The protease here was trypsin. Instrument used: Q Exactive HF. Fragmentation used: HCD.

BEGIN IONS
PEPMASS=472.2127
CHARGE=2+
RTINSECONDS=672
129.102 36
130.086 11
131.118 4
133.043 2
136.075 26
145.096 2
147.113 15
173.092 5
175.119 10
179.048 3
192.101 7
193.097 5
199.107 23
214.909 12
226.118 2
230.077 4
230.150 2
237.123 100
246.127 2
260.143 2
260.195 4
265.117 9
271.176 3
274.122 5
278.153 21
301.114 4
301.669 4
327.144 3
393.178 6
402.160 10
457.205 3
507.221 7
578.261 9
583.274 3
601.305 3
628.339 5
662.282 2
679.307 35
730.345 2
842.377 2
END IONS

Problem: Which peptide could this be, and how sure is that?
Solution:
1. TYTANDMK, 0.99

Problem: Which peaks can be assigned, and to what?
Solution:
y1-H2O: 129.102
y1-NH3: 130.086
immonium Y: 136.075
internal-TA-CO: 145.096
y1: 147.113
internal-TA: 173.092
internal-ND: 230.077
a2: 237.123
y2-H2O: 260.143
b2: 265.117
y2: 278.153
internal-AND: 301.114
y3: 393.178
internal-TAND: 402.160
y4: 507.221
y5: 578.261
y6-NH3: 662.282
y6: 679.307
y7: 842.377

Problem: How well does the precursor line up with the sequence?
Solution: Error in ppm: -0.9 (calculated m/z 472.2131).

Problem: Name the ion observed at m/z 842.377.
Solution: That's y7 at m/z 842.377, in other words the last 7 residues (YTANDMK), charge 1+.

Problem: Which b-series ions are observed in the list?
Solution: b2.